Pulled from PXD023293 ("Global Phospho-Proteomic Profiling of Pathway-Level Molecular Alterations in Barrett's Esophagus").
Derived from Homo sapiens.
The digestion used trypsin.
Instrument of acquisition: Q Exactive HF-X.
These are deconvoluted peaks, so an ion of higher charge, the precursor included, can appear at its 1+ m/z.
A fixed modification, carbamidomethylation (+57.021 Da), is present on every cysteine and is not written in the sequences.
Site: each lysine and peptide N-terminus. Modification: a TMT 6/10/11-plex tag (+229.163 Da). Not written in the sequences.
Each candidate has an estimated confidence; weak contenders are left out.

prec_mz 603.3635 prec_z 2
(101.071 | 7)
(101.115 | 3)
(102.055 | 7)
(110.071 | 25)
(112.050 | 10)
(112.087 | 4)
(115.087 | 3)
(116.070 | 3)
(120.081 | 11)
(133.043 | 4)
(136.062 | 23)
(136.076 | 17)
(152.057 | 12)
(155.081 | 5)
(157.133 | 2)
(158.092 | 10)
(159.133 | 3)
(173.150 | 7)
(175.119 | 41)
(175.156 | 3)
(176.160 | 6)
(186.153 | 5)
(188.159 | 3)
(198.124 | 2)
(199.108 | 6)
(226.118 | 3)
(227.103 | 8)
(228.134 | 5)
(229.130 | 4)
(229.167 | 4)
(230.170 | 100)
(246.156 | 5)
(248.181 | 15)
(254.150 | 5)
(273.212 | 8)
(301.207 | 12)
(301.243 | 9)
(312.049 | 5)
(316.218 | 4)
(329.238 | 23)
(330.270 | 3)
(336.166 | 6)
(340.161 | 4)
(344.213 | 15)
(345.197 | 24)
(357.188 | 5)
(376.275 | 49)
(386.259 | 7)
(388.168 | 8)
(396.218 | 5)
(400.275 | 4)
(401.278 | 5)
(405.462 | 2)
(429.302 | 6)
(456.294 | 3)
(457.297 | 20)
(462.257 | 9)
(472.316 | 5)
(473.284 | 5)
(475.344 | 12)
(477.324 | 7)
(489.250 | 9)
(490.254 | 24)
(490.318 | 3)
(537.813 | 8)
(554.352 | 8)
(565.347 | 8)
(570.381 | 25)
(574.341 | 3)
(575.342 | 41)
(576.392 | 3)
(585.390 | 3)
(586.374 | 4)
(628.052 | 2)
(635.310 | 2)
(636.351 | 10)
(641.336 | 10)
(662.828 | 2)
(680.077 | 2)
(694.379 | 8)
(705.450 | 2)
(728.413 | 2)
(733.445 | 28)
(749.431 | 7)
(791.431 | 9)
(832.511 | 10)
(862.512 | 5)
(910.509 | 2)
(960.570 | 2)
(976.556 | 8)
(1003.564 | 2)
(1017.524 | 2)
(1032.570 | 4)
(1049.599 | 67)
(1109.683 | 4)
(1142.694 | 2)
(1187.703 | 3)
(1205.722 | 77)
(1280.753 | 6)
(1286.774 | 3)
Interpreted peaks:
* 175.119 = y1+ +R
* 246.156 = y2+ +A
* 473.284 = y4+ +VQ
* 636.351 = y5+ +Y
* 749.431 = y6+ +L
* 862.512 = y7+ +L
* 344.213 = b1+ +N
* 457.297 = b2+ +L
* 570.381 = b3+ +L
* 733.445 = b4+ +Y
* 832.511 = b5+ +V
* 960.570 = b6+ +Q
* 158.092 = y1-NH3+
* 229.130 = y2-NH3+
* 357.188 = y3-NH3+
* 316.218 = a1+
* 429.302 = a2+
* 705.450 = a4+
* 1205.722 = precursor+
* 101.071 = Imm-Q
* 112.087 = Imm-R-NH3
* 136.076 = Imm-Y
* 230.170 = cleaved tag
Likeliest peptide: NLLYVQAR (confidence 99%)
Modifications: only the fixed ones | Formula: C52[13C]4H93N14[15N]O14 | Precursor error: -0.5 ppm | Bond coverage: 7 of 7 | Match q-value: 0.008 | Measured neutral mass: 1204.712 Da | Residues whose order the peaks leave open: none